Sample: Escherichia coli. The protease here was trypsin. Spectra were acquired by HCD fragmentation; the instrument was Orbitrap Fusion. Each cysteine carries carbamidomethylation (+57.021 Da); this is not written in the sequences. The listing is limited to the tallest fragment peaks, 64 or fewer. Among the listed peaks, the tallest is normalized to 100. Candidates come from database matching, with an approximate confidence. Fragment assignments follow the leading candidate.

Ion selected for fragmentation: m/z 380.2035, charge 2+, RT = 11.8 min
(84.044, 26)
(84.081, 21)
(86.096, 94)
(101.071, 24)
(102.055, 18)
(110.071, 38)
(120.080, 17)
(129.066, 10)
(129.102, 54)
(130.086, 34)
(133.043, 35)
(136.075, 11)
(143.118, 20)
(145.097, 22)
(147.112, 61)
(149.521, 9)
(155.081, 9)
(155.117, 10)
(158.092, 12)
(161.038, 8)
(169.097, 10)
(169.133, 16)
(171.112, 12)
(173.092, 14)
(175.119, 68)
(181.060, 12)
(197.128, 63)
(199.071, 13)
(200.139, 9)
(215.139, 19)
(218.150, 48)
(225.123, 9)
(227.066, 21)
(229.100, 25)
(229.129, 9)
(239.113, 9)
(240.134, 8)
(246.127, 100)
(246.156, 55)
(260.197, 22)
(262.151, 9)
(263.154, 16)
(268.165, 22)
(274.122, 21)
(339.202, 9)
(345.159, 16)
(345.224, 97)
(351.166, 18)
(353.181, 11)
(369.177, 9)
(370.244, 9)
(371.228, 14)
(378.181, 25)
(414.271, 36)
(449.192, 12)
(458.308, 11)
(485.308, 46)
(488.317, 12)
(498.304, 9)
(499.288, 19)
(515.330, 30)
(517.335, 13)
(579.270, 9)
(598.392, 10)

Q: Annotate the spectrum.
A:
84.044 → Imm-E-H2O
86.096 → Imm-L/I
102.055 → a1
158.092 → y1-NH3
175.119 → y1
227.066 → b2-H2O
229.129 → y2-NH3
246.156 → y2
345.224 → y3
458.308 → y4
498.304 → y5-NH3
515.330 → y5

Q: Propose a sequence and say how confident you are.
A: EDGLVAR - almost certain, 99%

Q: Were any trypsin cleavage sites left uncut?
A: No.

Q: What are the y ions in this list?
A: y1, y2, y3, y4 and y5.

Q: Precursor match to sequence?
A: The m/z calculates to 380.2034, so the error is +0.2 ppm.